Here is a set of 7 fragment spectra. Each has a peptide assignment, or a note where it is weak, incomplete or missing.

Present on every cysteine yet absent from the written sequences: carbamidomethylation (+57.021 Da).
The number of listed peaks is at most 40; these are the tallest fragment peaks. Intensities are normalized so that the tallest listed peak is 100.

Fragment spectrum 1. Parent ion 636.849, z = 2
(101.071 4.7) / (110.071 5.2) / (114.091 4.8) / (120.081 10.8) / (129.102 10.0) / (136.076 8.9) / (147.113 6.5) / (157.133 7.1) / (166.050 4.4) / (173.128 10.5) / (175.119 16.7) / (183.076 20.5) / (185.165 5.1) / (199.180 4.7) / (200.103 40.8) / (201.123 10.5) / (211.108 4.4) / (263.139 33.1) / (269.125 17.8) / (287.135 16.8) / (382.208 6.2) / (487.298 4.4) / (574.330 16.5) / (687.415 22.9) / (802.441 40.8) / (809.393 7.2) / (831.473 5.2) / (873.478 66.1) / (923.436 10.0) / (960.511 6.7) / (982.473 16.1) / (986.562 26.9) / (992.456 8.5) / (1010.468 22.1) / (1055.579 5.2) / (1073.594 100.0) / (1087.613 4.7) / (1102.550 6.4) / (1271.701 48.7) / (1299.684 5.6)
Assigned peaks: Imm-Q at 101.071, SL-CO internal at 173.128, y1+ at 175.119, b2-NH3+ at 183.076, b2+ at 200.103, SL internal at 201.123, b3-H2O+ at 269.125, b3+ at 287.135, b4-H2O+ at 382.208, y4+ at 487.298, y5+ at 574.330, y6+ at 687.415, y7+ at 802.441, y8+ at 873.478, y9+ at 986.562, y10-H2O+ at 1055.579, y10+ at 1073.594
Match: AQSLADLSNVVR - 0.99
Monoisotopic mass: 1271.6834 Da; Bonds covered: 8 of 11

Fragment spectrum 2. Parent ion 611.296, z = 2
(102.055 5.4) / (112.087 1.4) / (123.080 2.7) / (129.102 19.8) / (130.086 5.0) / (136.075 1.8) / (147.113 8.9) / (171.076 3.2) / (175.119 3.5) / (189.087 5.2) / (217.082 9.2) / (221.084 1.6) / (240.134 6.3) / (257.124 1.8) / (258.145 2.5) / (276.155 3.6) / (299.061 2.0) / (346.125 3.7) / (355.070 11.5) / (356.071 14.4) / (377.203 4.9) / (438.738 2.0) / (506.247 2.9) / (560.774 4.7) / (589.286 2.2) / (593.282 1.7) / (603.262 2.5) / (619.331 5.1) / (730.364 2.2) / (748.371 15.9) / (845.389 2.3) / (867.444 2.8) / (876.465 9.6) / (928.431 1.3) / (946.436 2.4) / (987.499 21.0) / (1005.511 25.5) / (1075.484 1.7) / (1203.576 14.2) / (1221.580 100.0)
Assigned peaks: Imm-E at 102.055, y1-H2O+ at 129.102, y1-NH3+ at 130.086, y1+ at 147.113, a2+ at 189.087, b2+ at 217.082, y2-H2O+ at 258.145, y2+ at 276.155, b3+ at 346.125, y3+ at 377.203, y7++ at 438.738, y4+ at 506.247, y9++ at 560.774, b5+ at 603.262, y5+ at 619.331, y6-H2O+ at 730.364, y6+ at 748.371, b7+ at 845.389, y7+ at 876.465, b8-H2O+ at 928.431, b8+ at 946.436, y8-H2O+ at 987.499, y8+ at 1005.511, b9+ at 1075.484, precursor+ at 1221.580
Match: TDEKELETEK - 0.99
Monoisotopic mass: 1220.5772 Da; Bonds covered: 9 of 9

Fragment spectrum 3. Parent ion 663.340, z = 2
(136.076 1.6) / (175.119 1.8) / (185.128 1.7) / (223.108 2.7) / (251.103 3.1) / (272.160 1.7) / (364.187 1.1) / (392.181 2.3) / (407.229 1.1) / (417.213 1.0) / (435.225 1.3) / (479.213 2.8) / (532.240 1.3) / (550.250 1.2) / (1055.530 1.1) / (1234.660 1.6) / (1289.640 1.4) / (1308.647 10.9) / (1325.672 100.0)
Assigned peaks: y1+ at 175.119, y8+ at 1055.530, precursor+ at 1325.672
Match: NRELEVIHCR - 0.60

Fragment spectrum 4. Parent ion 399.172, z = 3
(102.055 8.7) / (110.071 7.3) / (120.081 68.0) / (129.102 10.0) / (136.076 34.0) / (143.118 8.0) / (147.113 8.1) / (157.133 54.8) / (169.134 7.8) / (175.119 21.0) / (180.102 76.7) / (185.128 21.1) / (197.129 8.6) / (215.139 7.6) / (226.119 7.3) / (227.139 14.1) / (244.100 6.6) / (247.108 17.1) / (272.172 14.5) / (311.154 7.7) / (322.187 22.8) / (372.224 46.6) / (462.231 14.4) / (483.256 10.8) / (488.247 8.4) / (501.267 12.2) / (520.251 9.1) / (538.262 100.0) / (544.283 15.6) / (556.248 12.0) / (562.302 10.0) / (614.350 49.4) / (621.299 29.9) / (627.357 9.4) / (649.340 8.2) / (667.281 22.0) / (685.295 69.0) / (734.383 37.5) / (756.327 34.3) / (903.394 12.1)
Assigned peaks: a1+ at 102.055, Imm-H at 110.071, Imm-F at 120.081, Imm-Y at 136.076, y1+ at 175.119, y4+ at 556.248, y5-H2O+ at 667.281, y5+ at 685.295, y6+ at 756.327, y7+ at 903.394
Match: EYFAEEHDR - 0.99
Monoisotopic mass: 1194.4942 Da; Bonds covered: 5 of 8

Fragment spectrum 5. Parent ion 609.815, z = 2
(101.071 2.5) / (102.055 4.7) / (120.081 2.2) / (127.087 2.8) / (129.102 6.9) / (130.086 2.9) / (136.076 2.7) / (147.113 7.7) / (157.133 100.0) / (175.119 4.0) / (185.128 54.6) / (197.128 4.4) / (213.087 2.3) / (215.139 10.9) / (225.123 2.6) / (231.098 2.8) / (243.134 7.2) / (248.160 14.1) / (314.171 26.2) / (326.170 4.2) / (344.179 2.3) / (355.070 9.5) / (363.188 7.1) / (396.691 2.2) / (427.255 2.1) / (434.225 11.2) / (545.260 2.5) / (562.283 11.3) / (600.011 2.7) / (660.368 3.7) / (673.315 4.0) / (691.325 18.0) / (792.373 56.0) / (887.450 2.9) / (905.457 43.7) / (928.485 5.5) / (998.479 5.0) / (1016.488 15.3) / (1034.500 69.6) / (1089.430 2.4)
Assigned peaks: Imm-Q at 101.071, Imm-E at 102.055, y1-H2O+ at 129.102, y1-NH3+ at 130.086, y1+ at 147.113, a2+ at 157.133, b2+ at 185.128, LT-H2O internal at 197.128, TE-H2O internal at 213.087, LT internal at 215.139, IE-H2O internal at 225.123, TE internal at 231.098, IE internal at 243.134, y2+ at 248.160, b3+ at 314.171, ELT-H2O internal at 326.170, ELT internal at 344.179, y3+ at 363.188, y7++ at 396.691, b4+ at 427.255, y4+ at 434.225, y5-NH3+ at 545.260, y5+ at 562.283, y6-H2O+ at 673.315, y6+ at 691.325, y7+ at 792.373, y8-H2O+ at 887.450, y8+ at 905.457, y9-H2O+ at 1016.488, y9+ at 1034.500
Match: AIELTEQADTK - 0.99
Monoisotopic mass: 1217.6139 Da; Bonds covered: 9 of 10

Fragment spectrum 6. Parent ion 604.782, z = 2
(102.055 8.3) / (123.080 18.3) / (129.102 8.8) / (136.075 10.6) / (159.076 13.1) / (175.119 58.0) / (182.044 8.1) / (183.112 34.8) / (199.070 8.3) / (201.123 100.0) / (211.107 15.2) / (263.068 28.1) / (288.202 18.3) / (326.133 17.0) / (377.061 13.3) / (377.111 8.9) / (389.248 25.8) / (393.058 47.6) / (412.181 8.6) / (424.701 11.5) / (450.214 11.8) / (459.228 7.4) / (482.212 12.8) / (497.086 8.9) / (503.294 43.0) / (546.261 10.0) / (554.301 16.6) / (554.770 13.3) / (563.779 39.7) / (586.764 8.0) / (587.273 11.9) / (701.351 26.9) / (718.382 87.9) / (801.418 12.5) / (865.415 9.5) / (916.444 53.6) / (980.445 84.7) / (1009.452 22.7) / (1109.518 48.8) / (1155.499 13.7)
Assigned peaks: a1+ at 102.055, y1+ at 175.119, a2+ at 201.123, b2-H2O+ at 211.107, DM(ox) internal at 263.068, y2+ at 288.202, b3-H2O+ at 326.133, DM(ox)N internal at 377.111, y3+ at 389.248, y7-NH3++ at 424.701, y8-NH3++ at 482.212, y4+ at 503.294, y6-NH3+ at 701.351, y6+ at 718.382, y7-CH4SO+ at 801.418, y7+ at 865.415, y8-CH4SO+ at 916.444, y8+ at 980.445
Match: EVDM(ox)NTNTLR - 0.99
Monoisotopic mass: 1207.5503 Da; Bonds covered: 7 of 9

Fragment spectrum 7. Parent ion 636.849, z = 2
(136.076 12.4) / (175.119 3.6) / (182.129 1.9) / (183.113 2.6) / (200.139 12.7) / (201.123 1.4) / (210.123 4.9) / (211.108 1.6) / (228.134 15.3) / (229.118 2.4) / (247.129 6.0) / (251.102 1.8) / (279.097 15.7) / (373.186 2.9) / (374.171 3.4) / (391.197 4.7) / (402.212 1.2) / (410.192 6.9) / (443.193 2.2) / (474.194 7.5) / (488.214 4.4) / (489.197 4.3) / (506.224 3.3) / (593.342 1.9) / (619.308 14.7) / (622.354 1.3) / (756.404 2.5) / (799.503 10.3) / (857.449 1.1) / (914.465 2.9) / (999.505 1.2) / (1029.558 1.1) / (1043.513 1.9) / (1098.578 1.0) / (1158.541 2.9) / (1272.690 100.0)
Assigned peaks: y1+ at 175.119, b4+ at 474.194, y7+ at 799.503, b9+ at 999.505, y9+ at 1029.558, b10+ at 1098.578, precursor+ at 1272.690
Match: SRDDPTTLLVR - 0.90
Monoisotopic mass: 1271.6834 Da; Bonds covered: 4 of 10

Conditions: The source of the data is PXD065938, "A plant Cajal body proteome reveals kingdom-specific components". In terms of species, the sample is from Nicotiana benthamiana. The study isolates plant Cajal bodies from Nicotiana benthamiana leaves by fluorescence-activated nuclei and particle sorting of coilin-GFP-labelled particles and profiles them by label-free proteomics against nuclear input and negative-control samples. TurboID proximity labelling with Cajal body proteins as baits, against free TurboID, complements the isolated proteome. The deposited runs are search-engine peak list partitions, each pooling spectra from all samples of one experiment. For digestion, trypsin was used. The software merged each recognised isotope cluster into one peak at charge 1.